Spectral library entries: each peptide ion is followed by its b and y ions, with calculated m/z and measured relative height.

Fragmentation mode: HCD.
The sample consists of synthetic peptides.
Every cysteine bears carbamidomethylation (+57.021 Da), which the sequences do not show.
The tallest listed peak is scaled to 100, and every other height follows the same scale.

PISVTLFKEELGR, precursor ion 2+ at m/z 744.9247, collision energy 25
175.119 10 y_1
211.144 23 b_2
232.140 5 y_2
298.176 22 b_3
345.224 13 y_3
397.245 12 b_4
474.267 12 y_4
498.292 13 b_5
546.806 5 y_9^2
596.340 11 y_10^2
603.310 22 y_5
611.376 13 b_6
639.856 100 y_11^2
696.398 24 y_12^2
731.405 27 y_6
758.445 6 b_7
878.473 54 y_7
886.540 4 b_8
991.557 30 y_8
1015.582 9 b_9
1092.605 53 y_9
1144.625 9 b_10
1191.673 11 y_10
1257.709 5 b_11
1278.705 52 y_11

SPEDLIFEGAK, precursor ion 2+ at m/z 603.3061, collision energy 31
147.113 9 y_1
185.092 39 b_2
218.150 4 y_2
275.171 27 y_3
314.135 17 b_3
404.214 17 y_4
429.162 28 b_4
542.246 17 b_5
551.282 59 y_5
559.790 100 y_10^2
655.330 5 b_6
664.366 44 y_6
777.451 28 y_7
802.398 1 b_7
892.477 55 y_8
1021.520 50 y_9
1118.573 4 y_10

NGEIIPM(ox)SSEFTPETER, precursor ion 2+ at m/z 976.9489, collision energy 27
172.072 10 b_2
175.119 2 y_1
301.114 39 b_3
405.209 2 y_3
414.198 62 b_4
527.282 14 b_5
631.305 16 y_5
713.811 56 y_12^2
732.352 7 y_6
770.353 10 y_13^2
879.421 5 y_7
1008.463 3 y_8
1095.495 4 y_9
1182.527 6 y_10
1322.593 2 b_12
1329.563 2 y_11
1426.615 100 y_12
1539.700 10 y_13
1652.784 2 y_14

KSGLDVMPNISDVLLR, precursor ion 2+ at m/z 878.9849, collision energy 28
175.119 15 y_1
500.355 15 y_4
501.267 23 b_5
600.335 23 b_6
731.376 54 b_7
1026.594 100 y_9
1157.635 38 y_10
1256.703 15 y_11
1371.730 8 y_12

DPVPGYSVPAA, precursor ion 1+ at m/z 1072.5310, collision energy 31
213.087 18 b_2
258.145 100 y_3
312.155 57 b_3
357.213 17 y_4
409.208 11 b_4
466.230 16 b_5
629.293 43 b_6
716.325 37 b_7
761.383 76 y_8
815.393 43 b_8

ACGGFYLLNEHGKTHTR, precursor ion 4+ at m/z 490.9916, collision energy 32
175.119 9 y_1
207.116 2 y_3^2
232.075 18 b_2
276.167 4 y_2
279.488 1 y_7^3
289.096 1 b_3
346.118 2 b_4
350.198 3 y_6^2
360.516 1 y_9^3
398.211 5 y_10^3
413.226 6 y_3
418.728 26 y_7^2
435.906 4 y_11^3
483.249 9 y_8^2
490.260 5 y_12^3
493.186 8 b_5
514.273 13 y_4
539.283 3 y_13^3
540.271 57 y_9^2
558.290 2 y_14^3
577.297 3 y_15^3
596.813 100 y_10^2
630.641 1 y_16^3
642.368 5 y_5
653.355 74 y_11^2
656.250 7 b_6
699.390 22 y_6
734.886 43 y_12^2
769.334 2 b_7
808.421 4 y_13^2
836.449 11 y_7
836.931 2 y_14^2
865.442 2 y_15^2
965.491 3 y_8
1079.534 3 y_9

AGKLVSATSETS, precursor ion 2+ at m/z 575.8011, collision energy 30
106.050 21 y_1
129.066 6 b_2
207.098 100 y_2
257.161 17 b_3
314.195 2 b_7^2
336.140 6 y_3
364.719 6 b_8^2
370.245 34 b_4
408.235 7 b_9^2
423.172 5 y_4
469.313 87 b_5
472.756 7 b_10^2
523.280 20 b_11^2
524.220 5 y_5
556.345 18 b_6
595.257 2 y_6
627.382 29 b_7
682.289 9 y_7
728.430 29 b_8
815.462 21 b_9
944.505 44 b_10
1045.552 3 b_11

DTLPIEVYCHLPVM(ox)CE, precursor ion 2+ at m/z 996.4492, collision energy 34
148.060 12 y_1
217.082 40 b_2
308.091 79 y_2
330.166 13 b_3
427.219 19 b_4
455.126 85 y_3
554.195 6 y_4
651.248 100 y_5
669.345 8 b_6
764.332 24 y_6
831.870 18 y_13^2
901.391 16 y_7
1061.421 14 y_8
1224.485 21 y_9
1228.567 6 b_10
1323.553 14 y_10
1341.651 13 b_11
1452.596 7 y_11

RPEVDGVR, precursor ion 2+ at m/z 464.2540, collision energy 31
175.119 44 y_1
254.161 6 b_2
331.209 100 y_3
383.204 12 b_3
386.203 12 y_7^2
545.304 12 y_5
597.299 69 b_5
654.321 25 b_6
674.347 12 y_6
753.389 19 b_7
771.400 50 y_7